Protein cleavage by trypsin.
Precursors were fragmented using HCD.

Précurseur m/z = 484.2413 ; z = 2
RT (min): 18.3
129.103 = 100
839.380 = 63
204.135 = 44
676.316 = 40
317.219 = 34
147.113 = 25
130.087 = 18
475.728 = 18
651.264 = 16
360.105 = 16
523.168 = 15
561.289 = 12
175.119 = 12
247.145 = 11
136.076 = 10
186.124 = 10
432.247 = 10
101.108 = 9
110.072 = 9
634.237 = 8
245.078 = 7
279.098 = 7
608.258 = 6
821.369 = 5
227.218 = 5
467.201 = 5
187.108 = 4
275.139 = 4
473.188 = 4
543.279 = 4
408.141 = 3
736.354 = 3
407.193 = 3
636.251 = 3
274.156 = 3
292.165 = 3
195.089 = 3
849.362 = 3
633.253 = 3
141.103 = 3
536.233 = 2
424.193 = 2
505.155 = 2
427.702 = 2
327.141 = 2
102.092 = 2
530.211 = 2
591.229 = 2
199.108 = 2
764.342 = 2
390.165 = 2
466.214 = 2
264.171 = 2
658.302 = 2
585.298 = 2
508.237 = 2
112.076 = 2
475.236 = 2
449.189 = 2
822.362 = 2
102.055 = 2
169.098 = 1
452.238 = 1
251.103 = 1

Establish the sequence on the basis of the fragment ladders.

Precursor m/z = 484.2413, charge = 2+, neutral mass = 966.468 Da.

The y ladder begins at 19.018 (water plus a proton) and is read from the C-terminus:
y1 147.113: +128.095 = K
y2 204.135: +57.022 = G
y3 317.219: +113.084 = L/I
y4 432.247: +115.028 = D
y5 561.289: +129.042 = E
y6 676.316: +115.027 = D
y7 839.380: +163.064 = Y
How far from the last y ion to MH+? 128.10 = K

b series, N-terminal residue first, counted from a proton (1.007):
b2 292.165: +291.158 = a gap (could be K + Y, in either order)
b3 407.193: +115.028 = D
b4 536.233: +129.040 = E
b5 651.264: +115.031 = D
b6 764.342: +113.078 = L/I
b7 821.369: +57.027 = G
What is left from the last b ion to MH+ less water: 128.10 = K

Assigned peptide KYDEDLGK, theoretical mass 966.466 Da. These steps cannot tell L from I.

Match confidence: 99%
Fragment ions: 147.113 [y_1], 204.135 [y_2], 317.219 [y_3], 432.247 [y_4], 561.289 [y_5], 676.316 [y_6], 839.380 [y_7], 292.165 [b_2], 407.193 [b_3], 536.233 [b_4], 651.264 [b_5], 764.342 [b_6], 821.369 [b_7], 129.103 [y_1-H2O], 130.087 [y_1-NH3], 186.124 [y_2-H2O], 187.108 [y_2-NH3], 543.279 [y_5-H2O], 658.302 [y_6-H2O], 274.156 [b_2-H2O], 275.139 [b_2-NH3], 390.165 [b_3-NH3], 633.253 [b_5-H2O], 634.237 [b_5-NH3], 101.108 [a_1], 264.171 [a_2], 508.237 [a_4], 736.354 [a_6], 475.236 [p-H2O^2], 475.728 [p-NH3^2], 245.078 [int(DE)], 251.103 [int(YD-CO)], 279.098 [int(YD)], 360.105 [int(DED)], 408.141 [int(YDE)], 473.188 [int(DEDL)], 523.168 [int(YDED)], 102.055 [immonium E], 136.076 [immonium Y]